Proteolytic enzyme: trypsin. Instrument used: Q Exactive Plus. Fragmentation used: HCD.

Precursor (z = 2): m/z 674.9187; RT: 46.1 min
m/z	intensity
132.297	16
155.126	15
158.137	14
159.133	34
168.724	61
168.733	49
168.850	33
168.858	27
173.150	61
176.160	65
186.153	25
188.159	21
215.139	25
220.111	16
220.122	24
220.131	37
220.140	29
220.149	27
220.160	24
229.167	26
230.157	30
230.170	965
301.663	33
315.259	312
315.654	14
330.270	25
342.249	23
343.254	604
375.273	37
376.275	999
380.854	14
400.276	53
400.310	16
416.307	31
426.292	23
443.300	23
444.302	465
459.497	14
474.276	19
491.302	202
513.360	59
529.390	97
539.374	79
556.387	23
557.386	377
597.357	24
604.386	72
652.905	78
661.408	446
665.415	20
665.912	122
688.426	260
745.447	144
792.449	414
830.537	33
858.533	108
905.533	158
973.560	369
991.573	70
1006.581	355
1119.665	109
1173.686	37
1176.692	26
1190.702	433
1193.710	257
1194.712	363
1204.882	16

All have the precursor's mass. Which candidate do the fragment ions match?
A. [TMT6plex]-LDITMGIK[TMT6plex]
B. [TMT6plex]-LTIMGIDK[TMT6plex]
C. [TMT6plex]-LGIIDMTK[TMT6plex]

Choose B, [TMT6plex]-LTIMGIDK[TMT6plex]. b and y ions that find a matching peak: 4 for A, 14 for B and 6 for C.

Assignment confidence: 99%
Peak labels: 376.28 y1, 230.17 cleaved tag, 343.25 b1, 444.30 b2, 661.41 y4, 792.45 y5, 557.39 b3, 973.56 b7, 1006.58 y7, 315.26 a1, 688.43 b4, 491.30 y2, 905.53 y6, 745.45 b5, 665.91 prec-H2O^2, 858.53 b6, 529.39 a3, 539.37 b3-H2O, 604.39 y3, 830.54 a6, 416.31 a2, 215.14 int(TI), 426.29 b2-H2O, 474.28 y2-NH3